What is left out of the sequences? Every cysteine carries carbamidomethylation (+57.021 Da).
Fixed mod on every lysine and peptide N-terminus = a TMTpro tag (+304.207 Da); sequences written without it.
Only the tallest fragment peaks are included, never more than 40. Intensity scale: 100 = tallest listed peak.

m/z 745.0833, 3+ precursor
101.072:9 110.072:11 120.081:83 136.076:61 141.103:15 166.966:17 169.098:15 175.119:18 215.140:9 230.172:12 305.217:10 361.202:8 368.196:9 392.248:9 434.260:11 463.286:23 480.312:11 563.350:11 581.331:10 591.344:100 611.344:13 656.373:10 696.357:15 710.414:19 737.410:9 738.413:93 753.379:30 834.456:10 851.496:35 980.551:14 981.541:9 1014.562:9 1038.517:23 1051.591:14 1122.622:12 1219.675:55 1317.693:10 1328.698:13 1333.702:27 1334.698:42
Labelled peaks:
  175.119 y1
  361.202 y2
  611.344 y4
  980.551 y7
  1051.591 y8
  1122.622 y9
  1219.675 y10
  392.248 b1
  463.286 b2
  591.344 b3
  738.413 b4
  851.496 b5
  1014.562 b6
  563.350 a3
  710.414 a4
  141.103 internal PA-CO
  169.098 internal PA
  368.196 internal PAAQ
  101.072 imm Q
  110.072 imm H
  120.081 imm F
  136.076 imm Y
  305.217 whole tag
Peptide candidates:
1) SAQFLYPAAQLQHLWR (confidence 99%)
Modifications: only the fixed ones; Chemical formula: C99[13C]7H158N26[15N]2O25; Precursor mass error: +6.8 ppm; Explained intensity: 71%; Bonds covered: 12 of 15; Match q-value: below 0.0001; From protein: Alpha-mannosidase 2C1 (Man2c1, Q91W89); Position in protein: 553-568; Organism: Mus musculus; Neutral mass: 2232.228 Da; Order taken from the database: Q10-Q12, H13-L14

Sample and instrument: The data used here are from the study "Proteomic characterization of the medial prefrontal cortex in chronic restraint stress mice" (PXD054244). Species: Mus musculus. Conditions of this sample: material: medial prefrontal cortex. The protease here was trypsin. Measurements were performed with Orbitrap Fusion Lumos as the instrument.